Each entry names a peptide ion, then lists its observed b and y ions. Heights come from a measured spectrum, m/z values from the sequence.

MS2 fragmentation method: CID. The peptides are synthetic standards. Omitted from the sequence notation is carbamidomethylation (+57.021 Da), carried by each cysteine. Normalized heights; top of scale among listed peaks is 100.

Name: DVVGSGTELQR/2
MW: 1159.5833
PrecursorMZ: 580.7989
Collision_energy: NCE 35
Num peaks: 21
175.119 2 y1
215.103 16 b2
303.178 10 y2
314.171 16 b3
371.193 5 b4
416.262 10 y3
424.217 4 y8++
458.225 16 b5
473.751 100 y9++
515.246 5 b6
523.285 2 y10++
545.304 20 y4
616.294 4 b7
646.352 13 y5
703.373 29 y6
745.336 5 b8
790.405 17 y7
847.427 78 y8
858.420 7 b9
946.495 17 y9
986.479 9 b10

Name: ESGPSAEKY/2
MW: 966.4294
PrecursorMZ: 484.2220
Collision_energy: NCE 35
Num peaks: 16
182.081 100 y1
217.082 6 b2
310.176 68 y2
347.674 33 y6++
376.185 36 y7++
393.685 12 b8++
419.701 4 y8++
439.219 93 y3
458.188 7 b5
510.256 49 y4
529.225 3 b6
597.288 16 y5
658.268 13 b7
694.341 10 y6
751.362 28 y7
786.363 25 b8

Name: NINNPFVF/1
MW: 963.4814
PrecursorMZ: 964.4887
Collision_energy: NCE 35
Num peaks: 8
456.220 8 b4
509.276 21 y4
553.273 2 b5
623.319 6 y5
700.341 11 b6
737.362 9 y6
799.410 100 b7
850.446 1 y7